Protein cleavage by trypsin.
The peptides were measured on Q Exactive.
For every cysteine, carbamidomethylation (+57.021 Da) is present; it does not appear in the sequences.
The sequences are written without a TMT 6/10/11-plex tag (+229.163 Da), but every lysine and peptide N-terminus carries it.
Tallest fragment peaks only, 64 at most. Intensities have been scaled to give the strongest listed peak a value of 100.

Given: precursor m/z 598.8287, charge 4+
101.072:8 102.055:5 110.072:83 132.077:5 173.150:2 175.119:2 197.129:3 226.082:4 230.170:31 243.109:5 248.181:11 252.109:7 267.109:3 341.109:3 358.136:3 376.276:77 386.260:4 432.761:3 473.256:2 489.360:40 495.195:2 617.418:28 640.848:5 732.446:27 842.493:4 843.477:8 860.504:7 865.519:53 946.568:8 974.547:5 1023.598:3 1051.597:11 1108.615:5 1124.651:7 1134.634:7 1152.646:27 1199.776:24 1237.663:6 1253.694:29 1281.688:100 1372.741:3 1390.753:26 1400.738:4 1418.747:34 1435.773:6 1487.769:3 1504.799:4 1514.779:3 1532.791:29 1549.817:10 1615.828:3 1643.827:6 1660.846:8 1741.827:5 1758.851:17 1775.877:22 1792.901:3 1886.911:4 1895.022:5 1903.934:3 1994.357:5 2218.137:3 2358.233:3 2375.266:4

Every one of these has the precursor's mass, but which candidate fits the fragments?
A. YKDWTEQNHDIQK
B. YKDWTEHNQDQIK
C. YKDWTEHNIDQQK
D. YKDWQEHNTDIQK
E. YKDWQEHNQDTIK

B. Matches among the b and y ions: 9 for A, 15 for B, 9 for C, 7 for D and 5 for E.

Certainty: very strong
Fragment annotation:
m/z 1281.688: b(6)+
m/z 110.072: imm H
m/z 376.276: y(1)+
m/z 865.519: b(3)+
m/z 489.360: y(2)+
m/z 1418.747: b(7)+
m/z 230.170: whole tag
m/z 1253.694: a(6)+
m/z 1532.791: b(8)+
m/z 617.418: y(3)+
m/z 1152.646: b(5)+
m/z 732.446: y(4)+
m/z 1390.753: a(7)+
m/z 1775.877: b(10)+
m/z 1758.851: b(10)-NH3+
m/z 1051.597: b(4)+
m/z 1660.846: b(9)+
m/z 843.477: y(5)-NH3+
m/z 101.072: imm Q
m/z 1124.651: a(5)+
m/z 860.504: y(5)+
m/z 1134.634: b(5)-H2O+
m/z 252.109: internal HN
m/z 1643.827: b(9)-NH3+
m/z 243.109: internal NQ
m/z 102.055: imm E
m/z 974.547: y(6)+
m/z 1400.738: b(7)-H2O+
m/z 1504.799: a(8)+
m/z 1886.911: b(11)-NH3+
m/z 842.493: y(5)-H2O+
m/z 358.136: internal NQD
m/z 1903.934: b(11)+
m/z 1514.779: b(8)-H2O+
m/z 1023.598: a(4)+
m/z 267.109: internal EH
m/z 495.195: internal HNQD